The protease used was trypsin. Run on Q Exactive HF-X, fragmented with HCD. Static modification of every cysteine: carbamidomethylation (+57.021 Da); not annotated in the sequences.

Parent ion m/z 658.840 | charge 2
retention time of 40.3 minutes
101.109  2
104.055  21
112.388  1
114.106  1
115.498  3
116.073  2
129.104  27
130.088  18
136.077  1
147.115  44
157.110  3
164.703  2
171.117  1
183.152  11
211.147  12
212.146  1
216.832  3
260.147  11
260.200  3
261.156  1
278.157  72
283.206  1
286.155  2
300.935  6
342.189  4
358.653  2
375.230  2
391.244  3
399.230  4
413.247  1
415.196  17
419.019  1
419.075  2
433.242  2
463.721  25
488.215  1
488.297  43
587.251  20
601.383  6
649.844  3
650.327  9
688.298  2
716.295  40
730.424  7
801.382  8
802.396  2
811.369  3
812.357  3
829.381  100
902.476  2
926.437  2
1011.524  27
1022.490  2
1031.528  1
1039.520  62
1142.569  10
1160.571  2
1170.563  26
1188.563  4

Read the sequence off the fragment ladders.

The neutral mass of the precursor (m/z 658.840, 2+) is 1315.665 Da.

We read the y series from the C-terminus, starting from water plus a proton (19.018):
y1 147.115: +128.097 = K
y2 278.157: +131.042 = M
y3 391.244: +113.087 = L/I
y4 488.297: +97.053 = P
y5 601.383: +113.086 = L/I
y6 730.424: +129.041 = E
y8 902.476: +172.052 = a gap that fits D + G (order open)
y9 1031.528: +129.052 = E
y10 1160.571: +129.043 = E
How far from the last y ion to MH+? 156.10 = R

b ions, from the N-terminus, starting at a proton (1.007):
b2 286.155: +285.148 = a gap that fits E + R, or V + W (order open)
b3 415.196: +129.041 = E
b5 587.251: +172.055 = a gap that fits D + G (order open)
b6 716.295: +129.044 = E
b7 829.381: +113.086 = L/I
b8 926.437: +97.056 = P
b9 1039.520: +113.083 = L/I
b10 1170.563: +131.043 = M
The last b ion falls 128.10 short of MH+ minus water, which corresponds to K

From these steps alone: REE<172.055>ELPLMK. Any L could be I.

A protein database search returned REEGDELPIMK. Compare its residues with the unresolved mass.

172.055 Da is GD, whose residues add up to 172.048.
The peptide's calculated mass is 1315.644 Da.

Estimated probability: 0.99
Peak labels: 147.115 is y1 +K, 278.157 is y2 +M, 391.244 is y3 +I, 488.297 is y4 +P, 601.383 is y5 +L, 730.424 is y6 +E, 902.476 is y8 +GD, 1031.528 is y9 +E, 1160.571 is y10 +E, 286.155 is b2 +RE, 415.196 is b3 +E, 587.251 is b5 +GD, 716.295 is b6 +E, 358.653 is b6^2, 829.381 is b7 +L, 926.437 is b8 +P, 463.721 is b8^2, 1039.520 is b9 +I, 1170.563 is b10 +M, 129.104 is y1-H2O, 130.088 is y1-NH3, 260.147 is y2-H2O, 811.369 is b7-H2O, 812.357 is b7-NH3, 1022.490 is b9-NH3, 688.298 is a6, 801.382 is a7, 1011.524 is a9, 1142.569 is a10, 650.327 is p-NH3^2, 183.152 is int(LP-CO), 211.147 is int(LP), 342.189 is int(PIM), 101.109 is imm. K, 104.055 is imm. M